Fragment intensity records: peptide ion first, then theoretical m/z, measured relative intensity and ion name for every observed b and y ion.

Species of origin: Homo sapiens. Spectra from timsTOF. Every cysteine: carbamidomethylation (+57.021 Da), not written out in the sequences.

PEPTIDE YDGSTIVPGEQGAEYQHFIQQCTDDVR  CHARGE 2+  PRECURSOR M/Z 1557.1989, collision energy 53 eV
[
1546.707 <186> = y12
1418.648 <999> = y11
893.378 <362> = y7
605.289 <725> = y5
389.214 <774> = y3
]

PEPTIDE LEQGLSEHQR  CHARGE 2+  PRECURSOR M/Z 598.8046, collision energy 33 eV
[
1083.518 <192> = y9
1022.490 <295> = b9
954.475 <640> = y8
826.417 <999> = y7
769.395 <608> = y6
656.311 <628> = y5
628.330 <775> = b6
569.279 <967> = y4
541.298 <455> = b5
440.236 <711> = y3
428.214 <403> = b4
371.193 <704> = b3
303.178 <679> = y2
]

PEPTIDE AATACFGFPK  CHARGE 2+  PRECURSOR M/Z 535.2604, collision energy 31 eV
[
998.476 <403> = y9
927.439 <999> = y8
923.408 <256> = b9
826.392 <704> = y7
826.355 <294> = b8
755.354 <512> = y6
679.287 <147> = b7
622.265 <95> = b6
595.324 <165> = y5
475.197 <242> = b5
448.255 <596> = y4
391.234 <322> = y3
315.166 <343> = b4
244.166 <470> = y2
244.129 <386> = b3
]

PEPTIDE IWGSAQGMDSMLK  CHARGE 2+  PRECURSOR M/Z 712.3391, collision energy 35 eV
[
1310.587 <308> = y12
1124.507 <358> = y11
1067.486 <274> = y10
1033.441 <325> = b10
980.454 <333> = y9
946.409 <156> = b9
909.417 <219> = y8
831.382 <354> = b8
781.358 <299> = y7
724.337 <126> = y6
643.320 <249> = b6
593.296 <460> = y5
515.261 <341> = b5
478.269 <451> = y4
444.224 <219> = b4
357.192 <362> = b3
300.171 <999> = b2
]